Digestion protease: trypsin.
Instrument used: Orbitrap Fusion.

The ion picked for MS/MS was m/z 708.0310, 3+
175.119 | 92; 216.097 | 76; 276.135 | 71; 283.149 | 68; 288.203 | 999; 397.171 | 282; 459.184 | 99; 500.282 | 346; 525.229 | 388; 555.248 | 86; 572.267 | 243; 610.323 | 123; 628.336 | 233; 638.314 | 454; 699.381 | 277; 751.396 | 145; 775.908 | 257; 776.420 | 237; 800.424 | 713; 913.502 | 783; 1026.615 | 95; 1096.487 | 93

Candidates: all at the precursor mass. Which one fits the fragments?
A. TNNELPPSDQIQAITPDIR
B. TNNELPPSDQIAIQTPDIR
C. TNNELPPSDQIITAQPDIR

C, that is, TNNELPPSDQIITAQPDIR.

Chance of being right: 0.99
Explained peaks:
m/z 288.203: y2
m/z 913.502: y8
m/z 800.424: y7
m/z 638.314: internal-PPSDQI
m/z 525.229: internal-PPSDQ
m/z 500.282: y4
m/z 397.171: internal-PPSD
m/z 699.381: y6
m/z 775.908: y14++
m/z 572.267: b5
m/z 628.336: y5
m/z 610.323: y5-H2O
m/z 459.184: b4
m/z 1096.487: b10
m/z 175.119: y1
m/z 555.248: b5-NH3
m/z 216.097: b2